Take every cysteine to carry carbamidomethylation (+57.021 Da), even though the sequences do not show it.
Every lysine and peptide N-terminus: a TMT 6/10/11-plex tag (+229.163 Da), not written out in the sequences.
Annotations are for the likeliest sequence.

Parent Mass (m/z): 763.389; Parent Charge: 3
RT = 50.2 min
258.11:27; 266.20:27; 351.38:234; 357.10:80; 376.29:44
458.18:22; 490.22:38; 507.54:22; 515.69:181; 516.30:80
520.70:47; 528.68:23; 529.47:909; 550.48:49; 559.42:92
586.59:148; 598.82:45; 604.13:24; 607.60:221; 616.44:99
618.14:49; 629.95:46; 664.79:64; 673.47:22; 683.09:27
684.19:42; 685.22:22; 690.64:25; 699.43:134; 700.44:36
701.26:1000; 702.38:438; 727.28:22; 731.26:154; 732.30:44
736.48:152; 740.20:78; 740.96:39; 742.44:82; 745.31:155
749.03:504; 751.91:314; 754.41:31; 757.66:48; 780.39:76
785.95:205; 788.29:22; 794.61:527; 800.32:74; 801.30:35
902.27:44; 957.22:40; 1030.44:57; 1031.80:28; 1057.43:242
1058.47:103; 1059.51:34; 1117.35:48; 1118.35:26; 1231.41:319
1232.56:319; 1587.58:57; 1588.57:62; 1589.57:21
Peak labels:
- 351.38: y4 2+
- 376.29: y1
- 458.18: b2
- 490.22: y2
- 515.69: b7 2+
- 529.47: y7 2+
- 559.42: b8 2+
- 586.59: y8 2+
- 604.13: y3
- 607.60: b9-H2O 2+ or b9-NH3 2+
- 616.44: b9 2+
- 618.14: b3
- 629.95: y9 2+
- 664.79: b10 2+
- 684.19: y4-NH3
- 685.22: y4-NH3 isotope
- 701.26: y4
- 702.38: y4 isotope
- 731.26: b4
- 732.30: b4 isotope
- 745.31: b11 2+
- 788.29: b5
- 794.61: b12 2+
- 800.32: y5
- 801.30: y5 isotope
- 902.27: b6
- 1030.44: b7
- 1057.43: y7
- 1058.47: y7 isotope
- 1117.35: b8
- 1118.35: b8 isotope
- 1231.41: b9
- 1587.58: b12
- 1588.57: b12 isotope
Candidate peptides:
* DICIGNQSNPCVPNNK (99%)
Calculated mass: 2287.1455 Da; Taxon: Mus musculus; Order not fixed by the main ion series: D1-I2

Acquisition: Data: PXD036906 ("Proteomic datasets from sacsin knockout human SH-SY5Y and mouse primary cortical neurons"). The sample is from Mus musculus. Protease used: trypsin. Precursor fragmentation: CID. Fragment m/z values are accurate only to about 0.5.